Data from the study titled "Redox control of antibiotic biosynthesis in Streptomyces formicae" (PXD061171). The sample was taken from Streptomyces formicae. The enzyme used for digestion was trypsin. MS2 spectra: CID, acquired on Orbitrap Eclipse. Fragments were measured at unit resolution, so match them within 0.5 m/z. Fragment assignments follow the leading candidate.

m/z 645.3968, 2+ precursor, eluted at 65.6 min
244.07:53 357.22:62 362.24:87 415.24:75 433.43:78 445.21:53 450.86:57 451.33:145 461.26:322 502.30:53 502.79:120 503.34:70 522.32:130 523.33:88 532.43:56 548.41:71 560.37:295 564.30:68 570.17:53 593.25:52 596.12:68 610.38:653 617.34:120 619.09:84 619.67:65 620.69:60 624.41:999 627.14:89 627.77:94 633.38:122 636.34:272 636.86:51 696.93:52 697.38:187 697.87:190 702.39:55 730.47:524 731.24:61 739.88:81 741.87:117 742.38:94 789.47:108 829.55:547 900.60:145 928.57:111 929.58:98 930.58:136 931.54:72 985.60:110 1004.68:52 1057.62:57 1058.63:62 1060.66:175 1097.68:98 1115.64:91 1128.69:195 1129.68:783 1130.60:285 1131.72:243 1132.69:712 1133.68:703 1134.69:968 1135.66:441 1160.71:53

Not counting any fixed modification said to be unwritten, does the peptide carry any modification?
Yes. Modification(s): a TMTpro tag on the N-terminus.

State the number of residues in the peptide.
11 residues long.

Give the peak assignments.
461.26 (y5); 730.47 (y8 +GIV); 415.24 (y9^2 +V); 928.57 (y10 +V); 362.24 (b1 +[TMTpro]-G); 617.34 (b4 +VVG); 900.60 (b7 +IVA); 1115.64 (b10 +GSA); 1097.68 (b10-H2O); 433.43 (a2); 532.43 (a3); 702.39 (a5); 560.37 (y6 or b3); 829.55 (y9 or b6); 636.34 (prec-H2O^2)

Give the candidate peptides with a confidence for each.
[TMTpro]-GVVGIVAGSAR
Confidence: 0.99

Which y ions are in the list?
y5, y8, y9 and y10.

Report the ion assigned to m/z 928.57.
The peak at m/z 928.57 comes from y10, that is, the last 10 residues (VVGIVAGSAR), charge 1+.

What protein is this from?
ADP-dependent (S)-NAD(P)H-hydrate dehydratase (nnrD, A0A291QDR5), residues 223 to 233.

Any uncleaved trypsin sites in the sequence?
The peptide contains none.